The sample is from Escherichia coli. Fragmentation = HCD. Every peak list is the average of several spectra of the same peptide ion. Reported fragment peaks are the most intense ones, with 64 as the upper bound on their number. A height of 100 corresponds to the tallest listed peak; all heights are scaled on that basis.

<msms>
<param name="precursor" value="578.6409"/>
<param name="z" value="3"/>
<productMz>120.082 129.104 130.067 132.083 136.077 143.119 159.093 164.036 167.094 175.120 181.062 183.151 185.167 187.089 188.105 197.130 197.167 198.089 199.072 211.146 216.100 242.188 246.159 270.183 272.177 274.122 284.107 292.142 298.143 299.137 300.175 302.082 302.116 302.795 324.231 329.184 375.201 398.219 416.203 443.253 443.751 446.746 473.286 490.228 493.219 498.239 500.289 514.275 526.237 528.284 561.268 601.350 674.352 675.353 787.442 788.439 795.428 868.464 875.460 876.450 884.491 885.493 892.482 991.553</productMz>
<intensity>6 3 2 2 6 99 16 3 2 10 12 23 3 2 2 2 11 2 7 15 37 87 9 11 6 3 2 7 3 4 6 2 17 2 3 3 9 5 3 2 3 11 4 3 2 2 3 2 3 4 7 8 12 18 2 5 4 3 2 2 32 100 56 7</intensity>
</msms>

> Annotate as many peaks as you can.
y1 +R = 175.12 | y4 +ANL = 473.29 | y5 +Q = 601.35 | y6 +H[Carbamidomethyl] = 795.43 | y6 2+ = 398.22 | y7 +P = 892.48 | y7 2+ = 446.75 | y8 +V = 991.55 | b2 +SQ = 216.10 | b3 +L = 329.18 | y7-NH3 = 875.46 | b2-H2O = 198.09 | b2-NH3 = 199.07 | a2 = 188.11 | internal-DWLV = 514.28 | internal-LDWL = 528.28 | immonium W = 159.09 | y7-NH3 isotope = 876.45

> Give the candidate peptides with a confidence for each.
SQLDWLVPH[Carbamidomethyl]QANLR (confidence 0.99)

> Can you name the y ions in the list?
y1, y4, y5, y6, y7 and y8.

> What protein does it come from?
Beta-ketoacyl-[acyl-carrier-protein] synthase III (fabH, P0A6R0), residues 236 to 249.